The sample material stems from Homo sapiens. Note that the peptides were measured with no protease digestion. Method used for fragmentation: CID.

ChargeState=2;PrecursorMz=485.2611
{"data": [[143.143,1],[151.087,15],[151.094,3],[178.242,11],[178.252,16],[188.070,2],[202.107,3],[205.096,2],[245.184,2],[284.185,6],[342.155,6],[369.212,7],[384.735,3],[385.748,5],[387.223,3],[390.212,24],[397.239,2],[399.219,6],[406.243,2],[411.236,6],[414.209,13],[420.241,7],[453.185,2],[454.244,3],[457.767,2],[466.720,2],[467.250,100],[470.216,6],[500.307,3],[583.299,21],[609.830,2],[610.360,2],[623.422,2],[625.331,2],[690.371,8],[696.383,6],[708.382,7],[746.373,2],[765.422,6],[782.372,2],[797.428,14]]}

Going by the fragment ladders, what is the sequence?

The precursor's neutral mass is 968.508 Da, given m/z 485.2611 and charge 2+.

The y ions, taken from the C-terminus, build up from water plus a proton (19.018):
y1 205.096: +186.078 = W
y2 342.155: +137.059 = H
y3 470.216: +128.061 = Q
y4 583.299: +113.083 = L/I
y5 696.383: +113.084 = L/I
y6 797.428: +101.045 = T
What remains between the final y ion and the whole peptide (MH+)? 172.09 = perhaps A + T (order unknown)

b series, reading in from the N-terminus, initial value a proton (1.007):
b? 387.223: +386.216 = unidentified residues
b? 500.307: +113.084 = L/I
b? 765.422: +265.115 = perhaps H + Q (order unknown)
Spacing between the final b ion and MH+ minus water: 186.08 = W

Result: [172.09 Da]TLLQHW, incomplete where a mass is shown. L stands for leucine or isoleucine, which have the same mass.

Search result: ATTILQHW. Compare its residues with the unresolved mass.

172.09: AT, 172.085 by calculation
The peptide's calculated mass is 968.508 Da.

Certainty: very strong
Fragment ions: 390.212: y6-H2O 2+; 583.299: y4; 797.428: y6; 369.212: b4-H2O; 765.422: b7; 342.155: y2; 470.216: y3; 399.219: y6 2+; 696.383: y5; 500.307: b5; 387.223: b4; 205.096: y1; 610.360: b6-H2O; 453.185: y3-NH3